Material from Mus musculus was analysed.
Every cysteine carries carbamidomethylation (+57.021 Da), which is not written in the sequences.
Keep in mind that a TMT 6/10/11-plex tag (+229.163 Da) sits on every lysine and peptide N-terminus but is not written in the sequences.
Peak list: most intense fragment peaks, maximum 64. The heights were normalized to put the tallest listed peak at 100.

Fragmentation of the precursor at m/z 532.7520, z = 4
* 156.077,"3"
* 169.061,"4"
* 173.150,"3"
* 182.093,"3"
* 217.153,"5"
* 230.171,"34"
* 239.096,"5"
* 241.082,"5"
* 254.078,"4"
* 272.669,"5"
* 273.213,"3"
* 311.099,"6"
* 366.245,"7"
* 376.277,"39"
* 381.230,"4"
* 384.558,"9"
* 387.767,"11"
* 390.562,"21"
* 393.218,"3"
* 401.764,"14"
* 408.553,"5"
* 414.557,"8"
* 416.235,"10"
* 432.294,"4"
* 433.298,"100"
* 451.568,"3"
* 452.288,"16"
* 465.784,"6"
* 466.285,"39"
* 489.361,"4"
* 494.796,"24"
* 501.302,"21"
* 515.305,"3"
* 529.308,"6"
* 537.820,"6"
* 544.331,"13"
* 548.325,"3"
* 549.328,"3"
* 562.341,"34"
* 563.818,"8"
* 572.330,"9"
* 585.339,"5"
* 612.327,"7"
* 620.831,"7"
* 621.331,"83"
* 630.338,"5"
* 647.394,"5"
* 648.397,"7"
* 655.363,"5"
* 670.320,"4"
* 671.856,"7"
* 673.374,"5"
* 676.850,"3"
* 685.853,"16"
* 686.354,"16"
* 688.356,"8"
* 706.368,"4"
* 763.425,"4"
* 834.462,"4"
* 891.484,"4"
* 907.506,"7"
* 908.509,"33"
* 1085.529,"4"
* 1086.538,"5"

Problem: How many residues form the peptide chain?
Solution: 13 residues.

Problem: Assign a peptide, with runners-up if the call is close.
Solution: {"KGSAEGS[Phospho]S[Phospho]DEEGK": "99%"}

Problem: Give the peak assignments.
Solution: y2 (433.298); b5^2 (466.285); y1 (376.277); tag ion (230.171); y3 (562.341); b6^2 (494.796); b4^2 (401.764); y3-H2O (544.331); b3^2 (366.245); b7-H3PO4^2 (529.308); y3-H2O^2 (272.669); y4-H2O (673.374); y2^2 (217.153); b9-H3PO4^2 (670.320)

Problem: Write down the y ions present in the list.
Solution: y1, y2 and y3.

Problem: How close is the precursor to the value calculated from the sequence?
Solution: Using the theoretical m/z of 532.7508, one obtains an error of +2.2 ppm.